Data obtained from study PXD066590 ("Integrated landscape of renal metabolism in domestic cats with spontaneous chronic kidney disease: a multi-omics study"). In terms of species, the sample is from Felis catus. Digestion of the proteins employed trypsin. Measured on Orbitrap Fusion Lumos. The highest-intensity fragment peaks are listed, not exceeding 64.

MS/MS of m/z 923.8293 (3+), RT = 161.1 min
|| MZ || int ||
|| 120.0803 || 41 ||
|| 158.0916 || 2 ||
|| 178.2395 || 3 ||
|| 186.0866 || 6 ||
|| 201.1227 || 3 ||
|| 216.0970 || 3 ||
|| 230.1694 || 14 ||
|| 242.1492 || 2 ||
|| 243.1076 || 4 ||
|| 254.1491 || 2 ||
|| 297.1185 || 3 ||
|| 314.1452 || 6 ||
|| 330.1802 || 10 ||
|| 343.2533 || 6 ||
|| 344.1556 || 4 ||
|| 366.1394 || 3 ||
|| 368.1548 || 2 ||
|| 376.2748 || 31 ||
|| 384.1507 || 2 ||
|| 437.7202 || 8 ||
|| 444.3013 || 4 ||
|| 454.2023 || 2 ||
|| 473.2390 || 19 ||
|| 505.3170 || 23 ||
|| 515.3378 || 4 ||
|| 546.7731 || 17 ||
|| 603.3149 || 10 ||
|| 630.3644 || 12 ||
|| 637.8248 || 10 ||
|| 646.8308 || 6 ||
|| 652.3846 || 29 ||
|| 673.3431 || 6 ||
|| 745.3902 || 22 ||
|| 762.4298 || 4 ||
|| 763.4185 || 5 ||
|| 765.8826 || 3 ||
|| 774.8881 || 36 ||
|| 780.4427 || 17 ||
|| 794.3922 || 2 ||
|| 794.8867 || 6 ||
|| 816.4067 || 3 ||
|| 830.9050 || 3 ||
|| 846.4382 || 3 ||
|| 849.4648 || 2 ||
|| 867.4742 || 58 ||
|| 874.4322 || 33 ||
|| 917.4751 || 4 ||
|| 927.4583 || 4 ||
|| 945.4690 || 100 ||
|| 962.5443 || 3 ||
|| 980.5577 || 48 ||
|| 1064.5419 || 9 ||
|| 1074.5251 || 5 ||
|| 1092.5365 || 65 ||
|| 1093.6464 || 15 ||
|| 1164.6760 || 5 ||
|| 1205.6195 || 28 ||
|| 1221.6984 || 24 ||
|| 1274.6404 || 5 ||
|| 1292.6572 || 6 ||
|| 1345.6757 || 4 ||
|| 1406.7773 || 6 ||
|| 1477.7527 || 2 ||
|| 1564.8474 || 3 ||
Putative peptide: [+229.1629]-LTADDEAFLSANAGAILSQFEK[+229.1629], firm
Modifications: a TMT 6/10/11-plex tag on the N-terminus and a TMT 6/10/11-plex tag on K22 | Chemical formula: C118[13C]8H199N27[15N]2O40 | Precursor error: +0.8 ppm | Matched intensity: 81% | Protein match: Beta-catenin-interacting ICAT domain-containing protein (LZIC, A0ABI8A655) | Location: 178-199 | Species: Felis catus | Measured neutral mass: 2768.466 Da | Residues whose order the peaks leave open: N12-A13
Ion assignments:
120.0803 → immonium F
158.0916 → int AN-CO
186.0866 → int AN
201.1227 → int LS
216.0970 → int SQ
230.1694 → cleaved tag
242.1492 → int GAI
243.1076 → int NAG
314.1452 → int ANAG
343.2533 → b1
344.1556 → int SANA
376.2748 → y1
444.3013 → b2
505.3170 → y2
515.3378 → b3
630.3644 → b4
652.3846 → y3
745.3902 → b5
762.4298 → y4-H2O
763.4185 → y4-NH3
780.4427 → y4
846.4382 → a6
849.4648 → y5-H2O
867.4742 → y5
874.4322 → b6
917.4751 → a7
927.4583 → b7-H2O
945.4690 → b7
962.5443 → y6-H2O
980.5577 → y6
1064.5419 → a8
1074.5251 → b8-H2O
1092.5365 → b8
1093.6464 → y7
1164.6760 → y8
1205.6195 → b9
1221.6984 → y9
1274.6404 → b10-H2O
1292.6572 → b10
1345.6757 → b11-H2O
1406.7773 → y11
1564.8474 → y13